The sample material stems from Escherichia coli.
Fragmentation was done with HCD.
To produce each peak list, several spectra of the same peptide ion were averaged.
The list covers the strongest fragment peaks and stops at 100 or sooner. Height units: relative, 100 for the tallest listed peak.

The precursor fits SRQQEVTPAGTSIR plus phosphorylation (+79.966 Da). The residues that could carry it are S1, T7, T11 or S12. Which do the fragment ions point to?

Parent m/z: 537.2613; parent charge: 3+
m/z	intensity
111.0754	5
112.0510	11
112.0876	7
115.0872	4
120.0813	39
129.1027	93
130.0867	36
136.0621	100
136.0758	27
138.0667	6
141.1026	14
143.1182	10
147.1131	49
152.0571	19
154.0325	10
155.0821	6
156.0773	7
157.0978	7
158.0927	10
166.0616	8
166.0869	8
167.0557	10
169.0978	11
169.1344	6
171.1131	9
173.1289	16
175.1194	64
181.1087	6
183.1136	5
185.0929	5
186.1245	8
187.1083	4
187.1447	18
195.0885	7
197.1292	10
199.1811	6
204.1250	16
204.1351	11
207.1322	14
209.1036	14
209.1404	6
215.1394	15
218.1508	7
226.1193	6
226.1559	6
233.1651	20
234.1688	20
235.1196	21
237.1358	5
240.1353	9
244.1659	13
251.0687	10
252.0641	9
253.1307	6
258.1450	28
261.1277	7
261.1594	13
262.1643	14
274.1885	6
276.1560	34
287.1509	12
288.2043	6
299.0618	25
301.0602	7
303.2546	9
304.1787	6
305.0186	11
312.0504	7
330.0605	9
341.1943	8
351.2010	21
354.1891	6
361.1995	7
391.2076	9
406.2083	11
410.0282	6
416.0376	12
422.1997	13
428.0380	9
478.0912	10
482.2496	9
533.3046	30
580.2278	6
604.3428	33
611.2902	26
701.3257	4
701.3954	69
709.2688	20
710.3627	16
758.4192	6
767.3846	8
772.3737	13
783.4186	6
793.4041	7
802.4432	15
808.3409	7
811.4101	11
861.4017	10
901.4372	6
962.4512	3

Result: site S1, S(ph)RQQEVTPAGTSIR. The fragment evidence, b5 at 709.2688, y8 at 802.4432 and b6 at 808.3409, agrees with S1 but not with T7. ion(s): y5 at 533.3046, y6 at 604.3428 and y7 at 701.3954 | fits: S1 | does not fit: T11. Take y5 at 533.3046, y6 at 604.3428 and y7 at 701.3954: this evidence fits S1 and not S12.

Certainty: very high, 99%
Ions assigned: 175.1194 (y1) | 288.2043 (y2) | 533.3046 (y5) | 604.3428 (y6) | 701.3954 (y7) | 351.2010 (y7^2+) | 802.4432 (y8) | 580.2278 (b4) | 709.2688 (b5) | 808.3409 (b6) | 158.0927 (y1-17) | 354.1891 (b3-98) | 482.2496 (b4-98) | 611.2902 (b5-98) | 710.3627 (b6-98) | 811.4101 (b7-98) | 406.2083 (b7-98^2+) | 226.1193 (int. PAG) | 112.0876 (R-17 immonium)